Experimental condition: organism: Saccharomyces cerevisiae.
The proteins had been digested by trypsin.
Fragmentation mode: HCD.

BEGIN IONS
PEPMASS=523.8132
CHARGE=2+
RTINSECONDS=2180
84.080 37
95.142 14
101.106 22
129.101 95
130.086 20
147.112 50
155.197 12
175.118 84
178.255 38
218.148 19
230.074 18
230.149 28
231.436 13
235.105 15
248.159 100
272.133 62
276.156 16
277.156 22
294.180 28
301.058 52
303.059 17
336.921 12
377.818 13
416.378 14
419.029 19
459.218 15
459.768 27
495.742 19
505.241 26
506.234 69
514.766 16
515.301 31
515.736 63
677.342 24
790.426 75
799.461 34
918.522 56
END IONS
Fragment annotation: 84.080 (immonium K-NH3) | 101.106 (a1) | 129.101 (y1-H2O) | 130.086 (y1-NH3) | 147.112 (y1) | 230.149 (y2-H2O) | 248.159 (y2) | 459.768 (y8++) | 515.301 (p-NH3++) | 677.342 (y6) | 790.426 (y7) | 799.461 (b7) | 918.522 (y8)
Match: KKLDSNITK (firm)
Chemical formula: C45H83N13O15; Mass error: -1.3 ppm; Bond coverage: 5 of 8; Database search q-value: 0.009; Observed mass: 1045.612 Da